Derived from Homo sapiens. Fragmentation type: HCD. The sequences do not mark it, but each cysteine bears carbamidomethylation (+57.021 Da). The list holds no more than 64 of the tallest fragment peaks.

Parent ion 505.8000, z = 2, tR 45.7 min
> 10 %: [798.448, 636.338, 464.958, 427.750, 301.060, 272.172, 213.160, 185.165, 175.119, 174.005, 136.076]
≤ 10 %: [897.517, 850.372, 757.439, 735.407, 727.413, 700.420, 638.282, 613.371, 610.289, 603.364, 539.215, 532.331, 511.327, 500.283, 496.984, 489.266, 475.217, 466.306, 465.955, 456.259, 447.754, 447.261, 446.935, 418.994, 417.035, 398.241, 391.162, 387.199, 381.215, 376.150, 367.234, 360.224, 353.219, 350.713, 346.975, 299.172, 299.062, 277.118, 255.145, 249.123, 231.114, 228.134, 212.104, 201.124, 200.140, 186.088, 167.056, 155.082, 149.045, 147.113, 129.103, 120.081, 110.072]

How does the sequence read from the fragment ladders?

From precursor m/z 505.8000 and charge 2+, the neutral mass comes to 1009.585 Da.

For the y series, read from the C-terminus and start from water plus a proton (19.018):
y1 175.119: +156.101 = R
y2 272.172: +97.053 = P
y3 387.199: +115.027 = D
y4 500.283: +113.084 = L/I
y5 613.371: +113.088 = L/I
y6 727.413: +114.042 = N
y7 798.448: +71.035 = A
y8 897.517: +99.069 = V
Between the last y ion and the whole peptide (MH+): 113.08 = L/I

b ions in order from the N-terminus, measured from a proton (1.007):
b2 213.160: +212.153 = a gap (could be L/I + V, in either order)
b4 398.241: +185.081 = a gap (could be A + N, or G + Q, in either order)
b5 511.327: +113.086 = L/I

The sequence assigned to this spectrum is LVANILDPR, and its computed mass is 1009.592 Da. Note that the steps do not separate L from I.

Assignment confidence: 0.90
Peak assignments: y1 = 175.12, a2 = 185.17, internal AN = 186.09, internal NI-28 = 200.14, b2 = 213.16, internal NI = 228.13, y2-17 = 255.15, y2 = 272.17, internal ANI = 299.17, b4-17 = 381.22, y3 = 387.20, b4 = 398.24, y4 = 500.28, b5 = 511.33, y5 = 613.37, y6 = 727.41, y7 = 798.45, y8 = 897.52